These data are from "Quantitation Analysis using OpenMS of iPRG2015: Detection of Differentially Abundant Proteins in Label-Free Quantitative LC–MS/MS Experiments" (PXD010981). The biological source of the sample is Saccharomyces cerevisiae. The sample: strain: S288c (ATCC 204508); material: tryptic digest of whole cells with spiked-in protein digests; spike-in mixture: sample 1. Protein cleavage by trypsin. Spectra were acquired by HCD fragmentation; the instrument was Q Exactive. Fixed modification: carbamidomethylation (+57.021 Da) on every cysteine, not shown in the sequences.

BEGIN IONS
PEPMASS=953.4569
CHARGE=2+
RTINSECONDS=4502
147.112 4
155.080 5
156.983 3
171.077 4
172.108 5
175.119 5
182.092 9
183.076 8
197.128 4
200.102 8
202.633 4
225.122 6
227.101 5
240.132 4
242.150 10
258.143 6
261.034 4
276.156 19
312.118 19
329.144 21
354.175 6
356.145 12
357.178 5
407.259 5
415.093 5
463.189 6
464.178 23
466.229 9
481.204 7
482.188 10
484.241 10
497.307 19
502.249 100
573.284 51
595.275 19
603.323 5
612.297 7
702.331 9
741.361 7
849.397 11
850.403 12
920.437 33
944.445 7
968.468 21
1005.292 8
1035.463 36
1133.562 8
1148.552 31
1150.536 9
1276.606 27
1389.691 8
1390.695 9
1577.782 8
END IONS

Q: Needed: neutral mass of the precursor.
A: That works out to 1904.899 Da: (m/z − 1.00728) × 2.

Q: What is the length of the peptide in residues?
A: 17 residues.

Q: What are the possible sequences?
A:
1) QAESTLQLDAFEAPEEK: secure, 99%

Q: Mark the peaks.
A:
| m/z | ion |
|---|---|
| 147.112 | y1 |
| 276.156 | y2 |
| 502.249 | y4 |
| 573.284 | y5 |
| 702.331 | y6 |
| 849.397 | y7 |
| 920.437 | y8 |
| 1035.463 | y9 |
| 1148.552 | y10 |
| 1276.606 | y11 |
| 1389.691 | y12 |
| 1577.782 | y14 |
| 200.102 | b2 |
| 329.144 | b3 |
| 258.143 | y2-H2O |
| 484.241 | y4-H2O |
| 182.092 | b2-H2O |
| 183.076 | b2-NH3 |
| 312.118 | b3-NH3 |
| 612.297 | b6-H2O |
| 968.468 | b9-H2O |
| 172.108 | a2 |
| 944.445 | precursor-H2O²⁺ |
| 227.101 | internal PE |
| 242.150 | internal LQ |
| 356.145 | internal PEE |
| 357.178 | internal QLD |
| 850.403 | y7+i |
| 1390.695 | y12+i |

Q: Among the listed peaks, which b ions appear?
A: b2 and b3.

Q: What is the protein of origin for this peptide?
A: Nucleolar protein 9 (NOP9, P47077), residues 66 to 82.

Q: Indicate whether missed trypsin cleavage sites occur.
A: None were missed.